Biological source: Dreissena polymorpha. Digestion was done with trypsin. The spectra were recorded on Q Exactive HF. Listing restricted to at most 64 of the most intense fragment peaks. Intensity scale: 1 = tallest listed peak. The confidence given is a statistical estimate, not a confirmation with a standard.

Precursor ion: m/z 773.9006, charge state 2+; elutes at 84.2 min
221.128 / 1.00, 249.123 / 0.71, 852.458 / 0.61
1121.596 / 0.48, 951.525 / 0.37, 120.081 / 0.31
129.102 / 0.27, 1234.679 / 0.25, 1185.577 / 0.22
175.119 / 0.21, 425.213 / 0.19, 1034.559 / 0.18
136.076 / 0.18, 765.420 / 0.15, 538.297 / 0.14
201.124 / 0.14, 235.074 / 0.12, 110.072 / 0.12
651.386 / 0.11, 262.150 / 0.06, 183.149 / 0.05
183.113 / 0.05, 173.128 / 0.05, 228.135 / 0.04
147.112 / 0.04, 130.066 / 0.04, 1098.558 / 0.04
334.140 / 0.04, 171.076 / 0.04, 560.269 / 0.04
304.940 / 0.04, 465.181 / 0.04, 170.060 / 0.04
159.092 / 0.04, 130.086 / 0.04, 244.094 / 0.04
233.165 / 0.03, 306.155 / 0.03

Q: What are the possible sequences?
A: TFLSM(ox)VSNLLYSR (0.99)

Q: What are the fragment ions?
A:
120.081 imm. F
136.076 imm. Y
173.128 int(LS-CO)
175.119 y1
183.113 int(LS-H2O)
201.124 int(LS)
221.128 a2
228.135 int(NL)
235.074 int(SM(ox))
249.123 b2
262.150 y2
334.140 int(SM(ox)V)
425.213 y3
538.297 y4
651.386 y5
765.420 y6
852.458 y7
951.525 y8
1034.559 y9-CH4SO
1098.558 y9
1121.596 y10-CH4SO
1185.577 y10
1234.679 y11-CH4SO

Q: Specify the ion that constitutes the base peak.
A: m/z 221.128 is a2: the first 2 residues (TF), charge 1+, minus CO.

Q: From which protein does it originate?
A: Proteasome subunit beta (DPMN_057576, A0A9D4HEI1), residues 86 to 98.

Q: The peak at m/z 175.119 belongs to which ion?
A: The identity of the m/z 175.119 peak is y1: the last residue (R), charge 1+.

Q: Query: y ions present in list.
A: y1, y2, y3, y4, y5, y6, y7, y8, y9 and y10.